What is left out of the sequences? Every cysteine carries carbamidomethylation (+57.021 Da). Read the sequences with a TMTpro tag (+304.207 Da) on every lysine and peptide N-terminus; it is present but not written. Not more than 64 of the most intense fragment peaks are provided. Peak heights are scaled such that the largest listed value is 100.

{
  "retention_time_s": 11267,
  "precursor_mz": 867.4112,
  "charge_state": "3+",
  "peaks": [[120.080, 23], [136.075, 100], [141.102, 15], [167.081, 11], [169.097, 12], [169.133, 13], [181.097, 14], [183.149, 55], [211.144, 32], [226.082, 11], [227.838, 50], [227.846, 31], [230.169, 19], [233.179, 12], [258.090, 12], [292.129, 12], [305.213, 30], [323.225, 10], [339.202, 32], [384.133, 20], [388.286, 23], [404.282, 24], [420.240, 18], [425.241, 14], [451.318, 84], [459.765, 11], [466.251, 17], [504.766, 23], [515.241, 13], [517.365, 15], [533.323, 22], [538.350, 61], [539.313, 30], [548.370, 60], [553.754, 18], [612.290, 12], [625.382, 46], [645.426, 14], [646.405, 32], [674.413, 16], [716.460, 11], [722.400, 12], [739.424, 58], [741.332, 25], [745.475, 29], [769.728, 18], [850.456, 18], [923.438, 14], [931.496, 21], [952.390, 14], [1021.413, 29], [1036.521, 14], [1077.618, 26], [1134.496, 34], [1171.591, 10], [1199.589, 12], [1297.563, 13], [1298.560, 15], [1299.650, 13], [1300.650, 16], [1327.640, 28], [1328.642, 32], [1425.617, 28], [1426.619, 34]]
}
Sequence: DLLVS(+79.97)SGSNNSLPCGS(+79.97)PK
Confidence in the match: 0.50
Other candidates: DLLVSS(+79.97)GSNNSLPCGS(+79.97)PK (0.25); DLLVSSGS(+79.97)NNSLPCGS(+79.97)PK (0.10); DLLVSSGSNNS(+79.97)LPCGS(+79.97)PK (0.05)
The peaks do not settle the modification site.
Protein match: Protein PRR14L (PRR14L, Q5THK1)
Position in protein: 1014-1031
Measured neutral mass: 2599.212 Da
Ions assigned for the leading candidate: whole tag 305.213 | b1 420.240 | y1 451.318 | y6-H3PO4(2+) 466.251 | y6(2+) 515.241 | b2 533.323 | y2 548.370 | b3 646.405 | y4-H3PO4 674.413 | b4 745.475 | y6-H3PO4 931.496

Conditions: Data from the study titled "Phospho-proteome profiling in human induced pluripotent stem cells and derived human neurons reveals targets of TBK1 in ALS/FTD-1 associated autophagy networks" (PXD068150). Sample species: Homo sapiens. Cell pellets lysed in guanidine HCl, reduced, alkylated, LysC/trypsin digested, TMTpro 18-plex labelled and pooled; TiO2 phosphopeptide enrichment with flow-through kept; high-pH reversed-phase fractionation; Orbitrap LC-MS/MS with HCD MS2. enzyme=trypsin. Fragmented using HCD.